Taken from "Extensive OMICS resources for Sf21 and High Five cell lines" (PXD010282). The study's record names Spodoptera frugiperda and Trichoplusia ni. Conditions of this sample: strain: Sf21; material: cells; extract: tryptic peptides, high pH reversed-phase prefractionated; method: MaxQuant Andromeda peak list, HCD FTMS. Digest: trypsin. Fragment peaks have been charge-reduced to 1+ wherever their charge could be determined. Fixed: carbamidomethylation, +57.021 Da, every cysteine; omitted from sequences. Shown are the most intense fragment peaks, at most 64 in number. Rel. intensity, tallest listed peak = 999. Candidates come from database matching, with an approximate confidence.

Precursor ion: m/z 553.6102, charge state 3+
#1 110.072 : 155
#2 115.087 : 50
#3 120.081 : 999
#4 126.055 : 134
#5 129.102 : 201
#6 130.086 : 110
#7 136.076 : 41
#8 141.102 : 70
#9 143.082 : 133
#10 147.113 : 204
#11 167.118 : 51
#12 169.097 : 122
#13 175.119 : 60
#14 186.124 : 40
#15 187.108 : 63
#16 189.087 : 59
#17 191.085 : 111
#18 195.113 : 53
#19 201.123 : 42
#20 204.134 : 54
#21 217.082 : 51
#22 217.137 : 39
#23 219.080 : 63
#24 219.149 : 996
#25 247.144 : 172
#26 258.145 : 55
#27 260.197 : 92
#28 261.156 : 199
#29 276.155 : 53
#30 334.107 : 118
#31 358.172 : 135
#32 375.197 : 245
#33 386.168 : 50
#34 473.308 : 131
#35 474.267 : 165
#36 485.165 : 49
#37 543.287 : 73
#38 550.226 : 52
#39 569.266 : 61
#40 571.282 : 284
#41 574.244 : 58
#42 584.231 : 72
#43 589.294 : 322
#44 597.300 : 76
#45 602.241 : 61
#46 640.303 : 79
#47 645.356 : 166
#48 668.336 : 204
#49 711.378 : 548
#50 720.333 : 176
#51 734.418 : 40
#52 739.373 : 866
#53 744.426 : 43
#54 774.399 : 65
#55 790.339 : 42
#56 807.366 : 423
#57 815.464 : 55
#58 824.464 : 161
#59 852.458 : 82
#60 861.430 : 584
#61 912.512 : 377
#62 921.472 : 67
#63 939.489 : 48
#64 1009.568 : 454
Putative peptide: VGREEPAISMDVNGGK (99%)
Modified residues: none
Elemental formula: C68H115N21O25S
Theoretical neutral mass: 1657.8094 Da
Intensity explained: 45%
Bond coverage: 11 of 15
Peak labels:
ion	m/z
b7	739.37
a7	711.38
y8	807.37
y6	589.29
b5	571.28
y4	375.20
y1	147.11
b6	668.34
a2	129.10
y3	261.16
y7	720.33
y5	474.27
a8	824.46
y4-NH3	358.17
int SMD	334.11
y1-NH3	130.09
b8	852.46
a5	543.29
b9-H2O	921.47
y2-NH3	187.11
y2	204.13
int DVNG	386.17
b9	939.49
y8-NH3	790.34
y2-H2O	186.12